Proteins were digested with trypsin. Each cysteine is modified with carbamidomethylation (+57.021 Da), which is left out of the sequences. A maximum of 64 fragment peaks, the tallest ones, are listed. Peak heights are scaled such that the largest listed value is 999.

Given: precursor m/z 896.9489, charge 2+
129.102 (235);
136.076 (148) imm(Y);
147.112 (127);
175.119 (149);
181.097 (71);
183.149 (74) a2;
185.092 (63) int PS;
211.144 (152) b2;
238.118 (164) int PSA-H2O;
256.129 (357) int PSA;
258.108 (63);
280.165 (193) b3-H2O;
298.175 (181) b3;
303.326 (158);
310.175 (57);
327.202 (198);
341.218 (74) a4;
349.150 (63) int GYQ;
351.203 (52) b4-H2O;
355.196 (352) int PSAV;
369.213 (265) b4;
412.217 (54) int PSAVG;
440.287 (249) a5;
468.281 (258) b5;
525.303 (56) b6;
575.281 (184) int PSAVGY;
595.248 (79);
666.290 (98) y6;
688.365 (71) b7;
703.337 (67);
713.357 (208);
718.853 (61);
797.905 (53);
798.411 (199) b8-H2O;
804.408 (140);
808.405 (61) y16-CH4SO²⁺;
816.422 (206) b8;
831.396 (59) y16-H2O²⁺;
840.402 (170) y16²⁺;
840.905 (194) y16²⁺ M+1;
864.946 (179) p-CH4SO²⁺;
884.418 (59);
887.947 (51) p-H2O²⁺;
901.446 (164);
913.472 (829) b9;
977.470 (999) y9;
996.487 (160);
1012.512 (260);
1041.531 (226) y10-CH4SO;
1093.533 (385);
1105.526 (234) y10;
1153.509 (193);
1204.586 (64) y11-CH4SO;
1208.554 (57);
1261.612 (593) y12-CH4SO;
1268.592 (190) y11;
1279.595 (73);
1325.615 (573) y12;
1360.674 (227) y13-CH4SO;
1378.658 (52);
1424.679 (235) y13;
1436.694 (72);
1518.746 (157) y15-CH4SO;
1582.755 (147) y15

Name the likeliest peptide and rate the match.
IPSAVGYQPTLSREM(+15.99)GA [very strong, 98%]

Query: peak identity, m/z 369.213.
That's b4 at m/z 369.213, in other words the first 4 residues (IPSA), charge 1+.

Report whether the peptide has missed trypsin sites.
Number missed: 1, directly after R13.

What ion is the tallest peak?
Peak m/z 977.470 -> y9: the last 9 residues (PTLSREMGA), charge 1+.

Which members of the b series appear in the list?
b2, b3, b4, b5, b6, b7, b8 and b9.